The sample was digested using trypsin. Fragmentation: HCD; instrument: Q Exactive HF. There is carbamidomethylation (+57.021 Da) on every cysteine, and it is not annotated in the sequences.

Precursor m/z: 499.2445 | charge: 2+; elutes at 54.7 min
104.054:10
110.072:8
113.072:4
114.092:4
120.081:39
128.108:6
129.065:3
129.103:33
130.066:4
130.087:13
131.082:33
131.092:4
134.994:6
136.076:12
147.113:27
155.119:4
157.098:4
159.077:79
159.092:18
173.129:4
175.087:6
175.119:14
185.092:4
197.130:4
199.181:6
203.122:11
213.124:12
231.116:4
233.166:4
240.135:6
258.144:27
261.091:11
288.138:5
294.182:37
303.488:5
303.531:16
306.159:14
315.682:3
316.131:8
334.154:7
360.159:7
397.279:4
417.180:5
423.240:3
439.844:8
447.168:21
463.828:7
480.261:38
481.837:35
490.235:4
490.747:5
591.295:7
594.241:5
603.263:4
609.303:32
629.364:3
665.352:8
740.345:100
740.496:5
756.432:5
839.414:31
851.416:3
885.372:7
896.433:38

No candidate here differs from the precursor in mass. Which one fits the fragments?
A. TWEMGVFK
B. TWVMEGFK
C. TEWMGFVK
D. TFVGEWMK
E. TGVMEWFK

E, sequence TGVMEWFK. b and y ions matched to peaks: 5 for A, 4 for B, 3 for C, 2 for D and 9 for E.

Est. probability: 99%
Peaks accounted for:
- y_1, 147.11
- y_2, 294.18
- y_3, 480.26
- y_4, 609.30
- y_5, 740.35
- y_6, 839.41
- y_7, 896.43
- b_2, 159.08
- b_3, 258.14
- y_1-18, 129.10
- y_1-17, 130.09
- y_4-18, 591.30
- b_3-18, 240.14
- a_2, 131.08
- parent-18(2+), 490.24
- internal GV, 157.10
- internal VM-28, 203.12
- internal VM, 231.12
- internal ME, 261.09
- internal GVM, 288.14
- internal WF-28, 306.16
- internal EW, 316.13
- internal WF, 334.15
- internal VME, 360.16
- internal GVME, 417.18
- internal MEW, 447.17
- internal MEWF, 594.24
- Imm-M, 104.05
- Imm-F, 120.08
- Imm-W, 159.09
- y_1-17 iso1, 131.09